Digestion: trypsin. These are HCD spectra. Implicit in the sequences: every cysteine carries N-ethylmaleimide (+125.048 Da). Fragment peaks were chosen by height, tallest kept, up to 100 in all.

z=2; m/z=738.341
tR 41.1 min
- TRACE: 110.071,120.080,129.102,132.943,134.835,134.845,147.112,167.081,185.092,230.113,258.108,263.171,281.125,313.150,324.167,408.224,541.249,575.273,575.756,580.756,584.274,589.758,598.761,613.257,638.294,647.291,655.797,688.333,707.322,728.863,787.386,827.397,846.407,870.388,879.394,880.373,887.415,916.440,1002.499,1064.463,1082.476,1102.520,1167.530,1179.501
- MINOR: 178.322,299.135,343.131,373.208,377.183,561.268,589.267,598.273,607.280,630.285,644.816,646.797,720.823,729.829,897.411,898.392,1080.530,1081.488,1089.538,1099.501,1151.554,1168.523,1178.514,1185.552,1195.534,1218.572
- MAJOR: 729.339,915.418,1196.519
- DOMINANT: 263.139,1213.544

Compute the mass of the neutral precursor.
From (m/z − 1.00728) × 2 we get 1474.667 Da.

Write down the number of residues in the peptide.
13 residues.

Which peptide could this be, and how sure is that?
QEESRPSTPSNPF
Assignment confidence: confident
Next best: n/a

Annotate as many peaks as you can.
y2 = 263.139, b11 = 1213.544, b11-NH3 = 1196.519, parent-H2O^2 = 729.339, b8 = 915.418, a11 = 1185.552, b11-H2O^2 = 598.273, b11-H2O = 1195.534, y11 = 1218.572, b10 = 1099.501, y5 = 561.268, b8-NH3 = 898.392, int. PSN = 299.135, b5 = 630.285, y10 = 1089.538, b12-H2O^2 = 646.797, parent-NH3^2 = 729.829, y3 = 377.183, b10-H2O = 1081.488, b11^2 = 607.280, b8-H2O = 897.411, b5-NH3 = 613.257, b10-H2O^2 = 541.249, b10-NH3 = 1082.476, int. PSN-H2O = 281.125, b12^2 = 655.797, y9 = 1002.499, b12-NH3^2 = 647.291, b2 = 258.108, a2 = 230.113, int. PS-H2O = 167.081, b11-NH3^2 = 598.761, y8 = 846.407, int. PS = 185.092, imm F = 120.080

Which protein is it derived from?
RHTO0S14e01486g1_1 (RHTO0S_14e01486g, A0A061BBG3, Rhodotorula toruloides), residues 1548 to 1560; the same sequence is also encoded elsewhere (other genes: 3).

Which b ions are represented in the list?
b2, b5, b8, b10, b11 and b12.